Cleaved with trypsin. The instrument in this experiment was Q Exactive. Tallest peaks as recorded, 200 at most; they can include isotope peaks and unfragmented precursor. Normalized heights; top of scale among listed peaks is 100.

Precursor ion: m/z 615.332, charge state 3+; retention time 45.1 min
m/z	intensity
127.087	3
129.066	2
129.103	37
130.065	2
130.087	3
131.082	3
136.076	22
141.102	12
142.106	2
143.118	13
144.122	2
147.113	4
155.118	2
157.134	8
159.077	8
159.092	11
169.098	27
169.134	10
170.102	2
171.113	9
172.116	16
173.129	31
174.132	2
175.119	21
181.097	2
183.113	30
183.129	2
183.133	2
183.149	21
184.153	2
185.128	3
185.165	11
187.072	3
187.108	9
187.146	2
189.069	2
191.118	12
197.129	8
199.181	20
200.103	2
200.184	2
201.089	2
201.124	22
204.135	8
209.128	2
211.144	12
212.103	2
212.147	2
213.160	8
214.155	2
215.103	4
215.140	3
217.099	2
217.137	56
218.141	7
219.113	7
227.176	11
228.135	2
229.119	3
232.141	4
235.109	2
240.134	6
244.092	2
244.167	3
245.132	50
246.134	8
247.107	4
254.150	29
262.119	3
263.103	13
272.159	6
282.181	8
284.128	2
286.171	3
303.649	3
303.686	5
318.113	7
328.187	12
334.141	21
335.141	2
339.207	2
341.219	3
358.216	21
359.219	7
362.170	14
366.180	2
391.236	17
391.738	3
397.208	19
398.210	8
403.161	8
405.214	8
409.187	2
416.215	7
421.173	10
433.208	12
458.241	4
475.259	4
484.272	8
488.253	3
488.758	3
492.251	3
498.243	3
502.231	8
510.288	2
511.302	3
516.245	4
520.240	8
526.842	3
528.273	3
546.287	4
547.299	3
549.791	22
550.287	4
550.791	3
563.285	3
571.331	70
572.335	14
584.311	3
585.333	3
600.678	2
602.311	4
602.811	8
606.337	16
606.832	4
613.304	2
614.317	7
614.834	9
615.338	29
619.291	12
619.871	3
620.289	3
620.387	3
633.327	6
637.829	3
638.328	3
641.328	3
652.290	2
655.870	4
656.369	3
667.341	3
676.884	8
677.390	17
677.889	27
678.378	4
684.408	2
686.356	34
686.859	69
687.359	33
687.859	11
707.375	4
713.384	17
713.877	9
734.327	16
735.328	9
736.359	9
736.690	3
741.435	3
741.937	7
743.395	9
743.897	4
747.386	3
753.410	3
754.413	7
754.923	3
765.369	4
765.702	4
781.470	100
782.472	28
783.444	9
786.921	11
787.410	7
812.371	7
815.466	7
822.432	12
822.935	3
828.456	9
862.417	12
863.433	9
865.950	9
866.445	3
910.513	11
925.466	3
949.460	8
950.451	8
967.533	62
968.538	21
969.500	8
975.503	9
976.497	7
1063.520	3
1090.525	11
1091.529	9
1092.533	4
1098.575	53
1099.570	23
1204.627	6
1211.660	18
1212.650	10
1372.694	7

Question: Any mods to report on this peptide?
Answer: No, none.

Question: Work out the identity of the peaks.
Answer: a2 173.13; a2 isotope 174.13; y1 175.12; b2-H2O 183.11; b2 201.12; y2 232.14; a3 244.17; b3-H2O 254.15; b3 272.16; y5^2 286.17; internal MGE 318.11; internal DVI 328.19; internal AFD 334.14; internal AFD isotope 335.14; internal FDV 362.17; y7^2 391.24; y7^2 isotope 391.74; internal GEPI 397.21; internal GEPI isotope 398.21; internal SAFD 421.17; internal AFDV 433.21; y9-H2O^2 475.26; y9^2 484.27; b5-H2O 516.25; y10^2 549.79; y5 571.33; y5 isotope 572.34; y11^2 606.34; b6 633.33; y12^2 655.87; y12^2 isotope 656.37; y13^2 713.38; y7 781.47; y7 isotope 782.47; y14^2 786.92; y15^2 822.43; y15^2 isotope 822.94; y16^2 865.95; y16^2 isotope 866.45; y8 910.51; y9 967.53; y9 isotope 968.54; b10 1063.52; y10 1098.58; y10 isotope 1099.57; y11 1211.66

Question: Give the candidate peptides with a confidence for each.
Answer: LSAFDVIMGEPIPNKGR
Confidence: secure, 99%

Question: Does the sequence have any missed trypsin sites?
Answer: Number missed: 1, directly after K15.

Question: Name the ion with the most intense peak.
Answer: The signal at m/z 781.470 is annotated y7: the last 7 residues (PIPNKGR), charge 1+.